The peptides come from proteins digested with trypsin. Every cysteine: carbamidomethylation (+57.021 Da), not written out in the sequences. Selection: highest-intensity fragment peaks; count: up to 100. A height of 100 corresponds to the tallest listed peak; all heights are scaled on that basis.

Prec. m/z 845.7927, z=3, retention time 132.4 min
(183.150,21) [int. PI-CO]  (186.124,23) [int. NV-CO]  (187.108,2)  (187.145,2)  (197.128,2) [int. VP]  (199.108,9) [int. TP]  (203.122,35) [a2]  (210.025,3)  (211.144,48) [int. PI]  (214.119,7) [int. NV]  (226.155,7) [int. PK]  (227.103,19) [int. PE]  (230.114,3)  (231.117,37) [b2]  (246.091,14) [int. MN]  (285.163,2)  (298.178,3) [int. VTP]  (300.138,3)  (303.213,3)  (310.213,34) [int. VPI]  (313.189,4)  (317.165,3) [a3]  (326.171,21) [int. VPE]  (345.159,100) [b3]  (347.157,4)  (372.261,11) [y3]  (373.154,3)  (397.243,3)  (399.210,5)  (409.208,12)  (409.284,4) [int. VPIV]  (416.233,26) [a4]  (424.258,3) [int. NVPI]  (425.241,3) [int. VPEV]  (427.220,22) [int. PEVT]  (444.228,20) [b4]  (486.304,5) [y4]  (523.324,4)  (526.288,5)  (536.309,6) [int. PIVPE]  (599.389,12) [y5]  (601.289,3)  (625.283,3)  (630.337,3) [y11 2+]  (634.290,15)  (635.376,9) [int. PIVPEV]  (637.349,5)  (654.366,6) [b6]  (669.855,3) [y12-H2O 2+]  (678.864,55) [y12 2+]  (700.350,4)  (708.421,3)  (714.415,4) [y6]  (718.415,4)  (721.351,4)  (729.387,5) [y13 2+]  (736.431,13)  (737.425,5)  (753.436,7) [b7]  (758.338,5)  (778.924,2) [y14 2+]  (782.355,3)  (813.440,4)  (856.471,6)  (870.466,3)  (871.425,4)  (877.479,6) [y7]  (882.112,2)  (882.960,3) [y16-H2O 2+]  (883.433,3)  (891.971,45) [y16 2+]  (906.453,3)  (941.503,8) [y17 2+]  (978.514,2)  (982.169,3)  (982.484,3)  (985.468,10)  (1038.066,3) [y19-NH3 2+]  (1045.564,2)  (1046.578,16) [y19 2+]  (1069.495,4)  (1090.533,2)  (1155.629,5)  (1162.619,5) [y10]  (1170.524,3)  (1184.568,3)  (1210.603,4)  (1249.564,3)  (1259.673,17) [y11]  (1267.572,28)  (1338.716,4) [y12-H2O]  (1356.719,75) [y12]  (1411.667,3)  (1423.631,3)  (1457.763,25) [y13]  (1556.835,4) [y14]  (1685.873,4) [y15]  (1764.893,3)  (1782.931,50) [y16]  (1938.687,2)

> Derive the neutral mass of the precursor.
2534.356 Da, where the mass equals 3 times (m/z − 1.00728).

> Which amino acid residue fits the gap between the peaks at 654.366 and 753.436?
Taking the difference yields 99.070, in agreement with valine (V), residue mass 99.068.

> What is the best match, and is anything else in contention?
{"VMNVPIVPEVTPPDGLYDINPKK": 0.99}